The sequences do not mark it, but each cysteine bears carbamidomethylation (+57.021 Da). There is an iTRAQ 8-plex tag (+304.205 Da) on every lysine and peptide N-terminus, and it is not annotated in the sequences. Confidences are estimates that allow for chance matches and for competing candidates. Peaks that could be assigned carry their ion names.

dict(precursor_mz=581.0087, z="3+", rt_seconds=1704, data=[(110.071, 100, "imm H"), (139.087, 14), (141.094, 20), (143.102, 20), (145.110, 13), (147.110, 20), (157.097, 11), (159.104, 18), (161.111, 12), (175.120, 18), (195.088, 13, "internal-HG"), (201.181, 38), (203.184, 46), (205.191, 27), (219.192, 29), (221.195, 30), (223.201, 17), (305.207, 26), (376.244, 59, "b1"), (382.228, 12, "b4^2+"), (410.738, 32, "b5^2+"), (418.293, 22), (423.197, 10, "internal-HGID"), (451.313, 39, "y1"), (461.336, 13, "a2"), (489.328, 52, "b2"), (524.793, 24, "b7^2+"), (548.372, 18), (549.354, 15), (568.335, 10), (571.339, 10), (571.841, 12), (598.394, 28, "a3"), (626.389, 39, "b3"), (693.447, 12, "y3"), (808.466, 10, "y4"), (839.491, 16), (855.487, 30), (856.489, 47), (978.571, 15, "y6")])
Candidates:
#1 ALHHGIDLEK - 0.99
PTMs: only the fixed ones
Molecular formula: C64[13C]14H129N21[15N]2O21
Calculated monoisotopic mass: 1740.0144 Da
Precursor mass error: -5.8 ppm
Intensity explained: 46%
Bonds covered: 8 of 9
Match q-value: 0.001

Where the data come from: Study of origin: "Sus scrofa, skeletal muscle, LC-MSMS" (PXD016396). Sampled organism(s): Sus scrofa domesticus. Sample details: run type: fraction series; strain: Duroc x Landrace x Large White crossbred; material: longissimus dorsi skeletal muscle; multiplexed diets: control (1.31% lysine), lysine deficiency (0.83% lysine), lysine rescue, pooled reference; fraction: 12. The sample was digested using trypsin. MS instrument: Orbitrap Fusion | fragmentation: HCD.